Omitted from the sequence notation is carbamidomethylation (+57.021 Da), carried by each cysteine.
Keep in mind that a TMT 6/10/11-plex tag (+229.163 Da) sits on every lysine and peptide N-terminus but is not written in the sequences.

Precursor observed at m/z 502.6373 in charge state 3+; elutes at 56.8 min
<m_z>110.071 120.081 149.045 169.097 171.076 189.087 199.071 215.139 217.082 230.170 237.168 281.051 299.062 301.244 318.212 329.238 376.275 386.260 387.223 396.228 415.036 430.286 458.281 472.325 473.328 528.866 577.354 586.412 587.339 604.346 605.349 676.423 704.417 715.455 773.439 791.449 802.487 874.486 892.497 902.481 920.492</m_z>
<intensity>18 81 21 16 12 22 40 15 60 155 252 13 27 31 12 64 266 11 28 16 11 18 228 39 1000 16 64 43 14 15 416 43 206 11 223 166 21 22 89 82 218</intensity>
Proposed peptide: VEFVSELPK (0.99)
PTMs: only the fixed ones
Elemental formula: C65[13C]8H118N12[15N]2O19
Precursor error: -0.4 ppm
Bonds covered: 8 of 8
Species: Mus musculus
Labelled peaks: 120.081 is immonium F; 189.087 is int SE-CO; 199.071 is int SE-H2O; 217.082 is int SE; 230.170 is tag ion; 237.168 is y2++; 301.244 is a1; 329.238 is b1; 376.275 is y1; 430.286 is a2; 458.281 is b2; 473.328 is y2; 577.354 is a3; 586.412 is y3; 587.339 is b3-H2O; 605.349 is b3; 676.423 is a4; 704.417 is b4; 715.455 is y4; 773.439 is b5-H2O; 791.449 is b5; 802.487 is y5; 892.497 is a6; 902.481 is b6-H2O; 920.492 is b6

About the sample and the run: The sample was sourced from Mus musculus. Tissue-resolved proteome and N-glycoproteome atlas of adult male and female C57BL/6N mice across many tissues. Each tissue was analysed as a TMT 11-plex set of five males and five females plus a pooled reference. Proteins were proteolysed with trypsin. Which instrument and fragmentation? Orbitrap Exploris 240 and HCD.